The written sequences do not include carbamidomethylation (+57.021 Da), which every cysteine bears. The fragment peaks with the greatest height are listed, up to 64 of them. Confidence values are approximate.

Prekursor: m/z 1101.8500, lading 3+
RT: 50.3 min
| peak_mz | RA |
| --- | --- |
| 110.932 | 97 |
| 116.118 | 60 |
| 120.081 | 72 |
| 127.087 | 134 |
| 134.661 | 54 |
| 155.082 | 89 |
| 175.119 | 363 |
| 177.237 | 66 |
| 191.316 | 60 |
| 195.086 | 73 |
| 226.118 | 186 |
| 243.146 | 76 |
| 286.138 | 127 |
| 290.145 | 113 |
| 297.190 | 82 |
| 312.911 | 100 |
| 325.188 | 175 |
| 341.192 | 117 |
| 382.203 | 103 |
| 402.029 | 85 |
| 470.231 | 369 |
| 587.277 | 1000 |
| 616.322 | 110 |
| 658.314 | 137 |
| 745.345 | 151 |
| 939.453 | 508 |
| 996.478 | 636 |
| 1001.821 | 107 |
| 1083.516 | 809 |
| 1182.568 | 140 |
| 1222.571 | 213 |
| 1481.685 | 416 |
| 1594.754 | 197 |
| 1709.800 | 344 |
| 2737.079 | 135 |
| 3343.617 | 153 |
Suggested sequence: NQDEINKNVMSAFGLTDDQVSGPPSAPAEDR as its M+1 isotope
Match confidence: high, 85%
Mods: none
Theoretical neutral mass: 3301.5157 Da
Intensity explained: 65%
Protein match: Protein TFG (TFG, Q92734)
Position in protein: 173-203
Explained peaks:
120.081	immonium F
127.087	int(GP-CO)
155.082	int(GP)
175.119	y1
243.146	int(NK)
290.145	y2
470.231	y9^2
587.277	y5
658.314	y6
745.345	y7
939.453	y9
996.478	y10
1083.516	y11
1182.568	y12
1222.571	b23-NH3^2
1594.754	y30^2

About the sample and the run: This sample is of Homo sapiens origin. Digestion of the proteins employed trypsin. Fragmentation: HCD.